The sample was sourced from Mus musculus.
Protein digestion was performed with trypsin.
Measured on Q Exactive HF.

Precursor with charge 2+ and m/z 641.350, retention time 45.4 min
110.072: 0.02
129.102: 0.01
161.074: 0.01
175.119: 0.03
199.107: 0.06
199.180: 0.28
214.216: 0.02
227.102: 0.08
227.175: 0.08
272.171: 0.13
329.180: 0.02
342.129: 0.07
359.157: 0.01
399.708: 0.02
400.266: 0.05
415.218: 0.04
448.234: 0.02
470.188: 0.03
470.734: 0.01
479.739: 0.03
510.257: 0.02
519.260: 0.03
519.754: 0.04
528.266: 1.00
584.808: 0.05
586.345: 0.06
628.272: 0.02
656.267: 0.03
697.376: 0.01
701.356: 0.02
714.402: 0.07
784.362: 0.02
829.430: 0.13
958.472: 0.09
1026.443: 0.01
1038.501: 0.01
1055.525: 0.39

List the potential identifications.
1. LLPEDQWKPR (near certain)

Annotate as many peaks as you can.
- 175.119: y1
- 199.107: internal-PE-CO
- 199.180: a2
- 227.102: internal-PE
- 227.175: b2
- 272.171: y2
- 342.129: internal-PED
- 400.266: y3
- 415.218: y6++
- 470.188: internal-PEDQ
- 470.734: y7-H2O++
- 479.739: y7++
- 519.260: y8-H2O++
- 519.754: y8-NH3++
- 528.266: y8++
- 584.808: y9++
- 586.345: y4
- 656.267: internal-PEDQW
- 697.376: y5-NH3
- 714.402: y5
- 784.362: internal-PEDQWK
- 829.430: y6
- 958.472: y7
- 1038.501: y8-NH3
- 1055.525: y8

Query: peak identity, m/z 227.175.
m/z 227.175, ion b2, the first 2 residues (LL), charge 1+.

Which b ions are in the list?
b2.

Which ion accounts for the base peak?
The peak at m/z 528.266 belongs to y8++, i.e. the last 8 residues (PEDQWKPR), charge 2+.